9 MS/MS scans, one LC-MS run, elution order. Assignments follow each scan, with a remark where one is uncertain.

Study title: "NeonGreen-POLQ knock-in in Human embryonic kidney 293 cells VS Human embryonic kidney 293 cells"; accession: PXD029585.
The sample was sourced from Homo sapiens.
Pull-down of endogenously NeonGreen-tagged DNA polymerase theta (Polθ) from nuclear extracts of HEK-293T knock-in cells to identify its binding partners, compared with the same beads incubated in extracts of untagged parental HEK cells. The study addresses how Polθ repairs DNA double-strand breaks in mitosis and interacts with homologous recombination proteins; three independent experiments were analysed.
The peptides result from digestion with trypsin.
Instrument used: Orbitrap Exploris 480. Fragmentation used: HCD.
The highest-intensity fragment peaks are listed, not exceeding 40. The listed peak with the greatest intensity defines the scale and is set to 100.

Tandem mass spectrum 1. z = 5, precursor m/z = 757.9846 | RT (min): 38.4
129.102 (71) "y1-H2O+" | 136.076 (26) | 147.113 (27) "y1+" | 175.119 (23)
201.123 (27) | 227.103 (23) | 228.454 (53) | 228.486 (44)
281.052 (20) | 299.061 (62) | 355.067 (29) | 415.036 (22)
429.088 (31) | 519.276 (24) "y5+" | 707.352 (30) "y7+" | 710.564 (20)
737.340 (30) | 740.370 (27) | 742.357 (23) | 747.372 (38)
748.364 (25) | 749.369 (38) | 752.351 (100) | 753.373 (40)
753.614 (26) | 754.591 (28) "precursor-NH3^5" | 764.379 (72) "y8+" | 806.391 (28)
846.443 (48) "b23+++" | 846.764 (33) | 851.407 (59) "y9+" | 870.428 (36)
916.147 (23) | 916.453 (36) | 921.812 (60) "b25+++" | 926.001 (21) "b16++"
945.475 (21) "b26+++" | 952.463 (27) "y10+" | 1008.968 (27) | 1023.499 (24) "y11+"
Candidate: GQDRLIISTPNQRNEKPTQSVSSPEATSGSTGSVEK 0.90

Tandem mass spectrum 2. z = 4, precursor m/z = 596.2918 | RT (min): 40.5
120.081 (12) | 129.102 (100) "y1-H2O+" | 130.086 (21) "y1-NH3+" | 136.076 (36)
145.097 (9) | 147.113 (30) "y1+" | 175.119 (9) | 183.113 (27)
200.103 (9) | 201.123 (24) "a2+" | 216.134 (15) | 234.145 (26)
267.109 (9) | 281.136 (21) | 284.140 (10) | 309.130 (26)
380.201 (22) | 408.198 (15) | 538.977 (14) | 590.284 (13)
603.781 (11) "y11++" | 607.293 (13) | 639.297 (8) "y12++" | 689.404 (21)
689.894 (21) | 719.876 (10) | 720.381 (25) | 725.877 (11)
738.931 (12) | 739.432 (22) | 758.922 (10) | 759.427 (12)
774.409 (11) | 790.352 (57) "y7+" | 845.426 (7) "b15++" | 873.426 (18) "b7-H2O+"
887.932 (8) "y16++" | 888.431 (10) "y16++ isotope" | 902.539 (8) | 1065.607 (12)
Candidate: EVLEHPWITANSSKPSNCQNK 0.90
Apparently also in the isolation window: GGGHVAQIYAIRQSISK, charge 3, m/z 595.66; its peaks: y2+ 234.145, b4+ 309.130, b5+ 408.198, b7+ 607.293, b8+ 720.381, y8+ 902.539, y9+ 1065.607

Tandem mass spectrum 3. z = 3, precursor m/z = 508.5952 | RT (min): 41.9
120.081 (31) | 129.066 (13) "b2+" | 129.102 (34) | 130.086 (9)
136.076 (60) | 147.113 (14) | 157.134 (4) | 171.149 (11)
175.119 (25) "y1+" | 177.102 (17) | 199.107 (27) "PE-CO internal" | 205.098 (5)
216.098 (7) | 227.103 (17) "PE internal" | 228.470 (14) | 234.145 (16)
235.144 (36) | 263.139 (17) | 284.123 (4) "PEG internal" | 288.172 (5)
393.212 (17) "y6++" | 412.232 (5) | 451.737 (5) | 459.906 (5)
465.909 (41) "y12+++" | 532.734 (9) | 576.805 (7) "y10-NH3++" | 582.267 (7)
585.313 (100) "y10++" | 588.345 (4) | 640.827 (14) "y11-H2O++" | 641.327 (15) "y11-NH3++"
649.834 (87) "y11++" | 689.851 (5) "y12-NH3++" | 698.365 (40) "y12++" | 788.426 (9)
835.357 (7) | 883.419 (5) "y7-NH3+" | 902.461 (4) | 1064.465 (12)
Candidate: GAPEGVIDRCTHIR 0.90

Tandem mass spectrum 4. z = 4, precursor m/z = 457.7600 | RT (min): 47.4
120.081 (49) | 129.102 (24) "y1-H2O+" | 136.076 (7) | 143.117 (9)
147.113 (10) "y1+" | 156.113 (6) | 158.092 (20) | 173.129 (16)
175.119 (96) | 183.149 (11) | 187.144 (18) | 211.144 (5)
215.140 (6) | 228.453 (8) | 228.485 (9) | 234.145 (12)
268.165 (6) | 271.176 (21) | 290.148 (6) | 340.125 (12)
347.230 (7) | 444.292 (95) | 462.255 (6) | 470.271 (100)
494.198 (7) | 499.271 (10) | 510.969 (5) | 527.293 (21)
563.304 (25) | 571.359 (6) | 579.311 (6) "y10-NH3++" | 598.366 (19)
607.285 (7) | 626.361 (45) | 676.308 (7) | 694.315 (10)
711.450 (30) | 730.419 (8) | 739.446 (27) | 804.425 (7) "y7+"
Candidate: VQEAILKELGSEEVRK 0.60
Apparently also in the isolation window: SDHPGISITDLSK, charge 3, m/z 457.23; its peaks: y2+ 234.145, b3+ 340.125, y3+ 347.230, y4+ 462.255, b5+ 494.198, y5+ 563.304, b6+ 607.285, b7+ 694.315

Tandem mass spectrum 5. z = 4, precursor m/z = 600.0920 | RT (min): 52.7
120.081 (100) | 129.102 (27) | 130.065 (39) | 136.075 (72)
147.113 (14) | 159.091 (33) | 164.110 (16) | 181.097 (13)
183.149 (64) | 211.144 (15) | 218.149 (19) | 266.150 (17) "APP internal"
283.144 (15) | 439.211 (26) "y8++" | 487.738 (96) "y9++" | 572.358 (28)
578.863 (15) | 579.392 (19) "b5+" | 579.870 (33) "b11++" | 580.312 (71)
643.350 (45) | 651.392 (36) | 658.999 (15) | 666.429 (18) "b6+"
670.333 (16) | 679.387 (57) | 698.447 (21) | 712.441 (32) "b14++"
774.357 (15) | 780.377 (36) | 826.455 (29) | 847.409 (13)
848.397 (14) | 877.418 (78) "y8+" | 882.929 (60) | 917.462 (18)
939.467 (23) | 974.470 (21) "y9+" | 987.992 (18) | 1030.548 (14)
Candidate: RIPVLSPKPVAPPAPPSSSQLCR 0.90

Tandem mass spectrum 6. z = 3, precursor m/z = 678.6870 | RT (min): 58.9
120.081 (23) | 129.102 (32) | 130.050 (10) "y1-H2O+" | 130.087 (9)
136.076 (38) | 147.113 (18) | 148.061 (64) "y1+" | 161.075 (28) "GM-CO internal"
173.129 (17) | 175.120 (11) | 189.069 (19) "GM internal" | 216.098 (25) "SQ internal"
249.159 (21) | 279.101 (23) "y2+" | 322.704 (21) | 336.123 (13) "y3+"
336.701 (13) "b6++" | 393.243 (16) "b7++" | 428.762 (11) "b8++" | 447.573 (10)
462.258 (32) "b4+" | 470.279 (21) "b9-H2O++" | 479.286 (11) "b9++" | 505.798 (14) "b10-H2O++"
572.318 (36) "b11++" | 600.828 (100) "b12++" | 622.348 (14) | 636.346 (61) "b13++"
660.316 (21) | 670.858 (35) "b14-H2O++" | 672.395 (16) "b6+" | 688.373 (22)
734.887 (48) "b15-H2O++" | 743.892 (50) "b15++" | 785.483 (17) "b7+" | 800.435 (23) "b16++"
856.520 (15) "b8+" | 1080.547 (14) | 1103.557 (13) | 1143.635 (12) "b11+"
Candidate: RPAHPILATADGASQLVGME 0.99

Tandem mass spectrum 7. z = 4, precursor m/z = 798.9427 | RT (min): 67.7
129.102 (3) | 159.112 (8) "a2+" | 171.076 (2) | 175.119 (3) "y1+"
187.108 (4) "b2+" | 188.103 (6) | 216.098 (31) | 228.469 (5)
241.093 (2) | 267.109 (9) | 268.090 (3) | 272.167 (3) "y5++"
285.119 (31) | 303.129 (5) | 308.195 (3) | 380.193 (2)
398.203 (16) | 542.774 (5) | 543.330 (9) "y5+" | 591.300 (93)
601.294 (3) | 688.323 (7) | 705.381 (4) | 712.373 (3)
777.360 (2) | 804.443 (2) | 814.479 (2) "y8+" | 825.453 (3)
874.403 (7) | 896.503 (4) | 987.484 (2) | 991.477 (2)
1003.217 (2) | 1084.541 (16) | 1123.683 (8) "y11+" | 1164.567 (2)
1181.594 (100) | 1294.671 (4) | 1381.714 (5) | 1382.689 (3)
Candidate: SVLTPLRGDVASCNTQVAEKPVLTAVPGITR 0.60
Apparently also in the isolation window: NTSLPPLWSPEAER, charge 2, m/z 798.91; its peaks: b2+ 216.098, b3+ 303.129, y5+ 601.294, y6+ 688.323, y7+ 874.403, y9+ 1084.541, y10+ 1181.594, y12+ 1381.714

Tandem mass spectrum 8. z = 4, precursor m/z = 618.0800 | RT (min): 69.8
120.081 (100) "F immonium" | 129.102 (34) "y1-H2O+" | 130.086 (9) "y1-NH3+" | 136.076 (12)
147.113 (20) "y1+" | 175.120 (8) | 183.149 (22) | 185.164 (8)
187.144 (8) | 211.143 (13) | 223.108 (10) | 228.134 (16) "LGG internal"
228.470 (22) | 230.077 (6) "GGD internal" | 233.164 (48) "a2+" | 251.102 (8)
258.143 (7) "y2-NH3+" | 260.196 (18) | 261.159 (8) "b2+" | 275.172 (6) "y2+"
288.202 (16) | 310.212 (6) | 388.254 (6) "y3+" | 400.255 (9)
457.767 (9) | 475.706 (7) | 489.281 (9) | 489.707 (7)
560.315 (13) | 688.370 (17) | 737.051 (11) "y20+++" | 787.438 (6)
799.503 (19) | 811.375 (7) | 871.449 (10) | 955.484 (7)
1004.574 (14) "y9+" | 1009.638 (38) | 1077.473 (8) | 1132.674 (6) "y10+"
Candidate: FLGGDMEHTHLVKGLDFALLQK 0.90

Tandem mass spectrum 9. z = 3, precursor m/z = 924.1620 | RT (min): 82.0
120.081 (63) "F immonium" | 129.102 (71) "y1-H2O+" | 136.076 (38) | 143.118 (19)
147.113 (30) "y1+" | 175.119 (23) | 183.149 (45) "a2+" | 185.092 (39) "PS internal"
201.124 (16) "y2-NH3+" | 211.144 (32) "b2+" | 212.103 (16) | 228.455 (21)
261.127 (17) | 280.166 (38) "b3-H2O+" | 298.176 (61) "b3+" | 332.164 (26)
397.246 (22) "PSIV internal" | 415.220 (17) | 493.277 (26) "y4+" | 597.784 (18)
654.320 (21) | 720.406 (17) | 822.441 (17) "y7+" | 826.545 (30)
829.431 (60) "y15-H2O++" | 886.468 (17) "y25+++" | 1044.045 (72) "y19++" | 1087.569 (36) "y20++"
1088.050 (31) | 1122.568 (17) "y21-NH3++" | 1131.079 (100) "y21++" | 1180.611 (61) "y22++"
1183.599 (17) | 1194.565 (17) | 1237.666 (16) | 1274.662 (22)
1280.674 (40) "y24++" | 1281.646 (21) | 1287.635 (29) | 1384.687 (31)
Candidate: IPSIVSSPLNSPLDRSGIDITDFQAK 0.90